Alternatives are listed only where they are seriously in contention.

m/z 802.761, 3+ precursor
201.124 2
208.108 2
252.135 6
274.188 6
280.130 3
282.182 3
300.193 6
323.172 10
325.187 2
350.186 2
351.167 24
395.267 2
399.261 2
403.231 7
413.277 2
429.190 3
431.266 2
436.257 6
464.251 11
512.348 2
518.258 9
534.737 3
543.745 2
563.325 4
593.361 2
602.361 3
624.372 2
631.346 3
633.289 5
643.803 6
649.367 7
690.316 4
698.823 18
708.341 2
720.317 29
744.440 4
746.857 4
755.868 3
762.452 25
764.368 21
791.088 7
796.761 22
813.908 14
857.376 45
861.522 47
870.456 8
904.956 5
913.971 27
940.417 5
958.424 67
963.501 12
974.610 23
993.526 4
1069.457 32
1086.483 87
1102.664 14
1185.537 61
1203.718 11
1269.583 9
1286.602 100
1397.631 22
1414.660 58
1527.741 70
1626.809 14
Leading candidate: QPAALVSLVLQTVQTHSDDEVR, 0.99
Elemental formula: C103H172N30O36
Theoretical neutral mass: 2405.2551 Da
Cleavages seen: 15 of 21
Protein match: HEAT repeat-containing protein (BN1205_026320, B6KJ39)
Protein positions: 35-56
Species: Toxoplasma gondii
Residues whose order the peaks leave open: Q1-L5, T12-V13, V21-R22
Ion assignments: 274.188 -> y2 | 403.231 -> y3 | 518.258 -> y4 | 633.289 -> y5 | 720.317 -> y6 | 857.376 -> y7 | 429.190 -> y7 2+ | 958.424 -> y8 | 1086.483 -> y9 | 543.745 -> y9 2+ | 1286.602 -> y11 | 643.803 -> y11 2+ | 1414.660 -> y12 | 1527.741 -> y13 | 764.368 -> y13 2+ | 1626.809 -> y14 | 813.908 -> y14 2+ | 870.456 -> y15 2+ | 913.971 -> y16 2+ | 963.501 -> y17 2+ | 940.417 -> y8-H2O | 1069.457 -> y9-NH3 | 534.737 -> y9-H2O 2+ | 1269.583 -> y11-NH3 | 1397.631 -> y12-NH3 | 698.823 -> y12-H2O 2+ | 755.868 -> y13-NH3 2+ | 904.956 -> y16-H2O 2+ | 208.108 -> b2-H2O | 280.130 -> b3-NH3 | 350.186 -> b4-H2O | 351.167 -> b4-NH3 | 464.251 -> b5-NH3 | 563.325 -> b6-NH3 | 649.367 -> b7-H2O | 762.452 -> b8-H2O | 861.522 -> b9-H2O | 974.610 -> b10-H2O | 1102.664 -> b11-H2O | 1203.718 -> b12-H2O | 993.526 -> b19-H2O 2+ | 796.761 -> p-H2O 3+ | 201.124 -> SL internal | 282.182 -> LVS-H2O internal | 300.193 -> LVS internal | 399.261 -> VSLV internal | 413.277 -> LVSL internal

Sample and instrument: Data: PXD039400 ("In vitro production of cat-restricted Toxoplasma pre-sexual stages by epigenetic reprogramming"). Species in the dataset: Homo sapiens and Toxoplasma gondii RH. Sample conditions: strain: RH AP2XII-1 mAID / AP2XI-2 mAID; material: infected human foreskin fibroblast cells; genotype: AP2XII-1 and AP2XI-2 conditional double knockdown (auxin-inducible degron); treatment: indole-3-acetic acid (AP2 depletion); time: 48 h; medium: DMEM with 10% fetal bovine serum. Cleavage enzyme: trypsin. Data were collected on Q Exactive HF.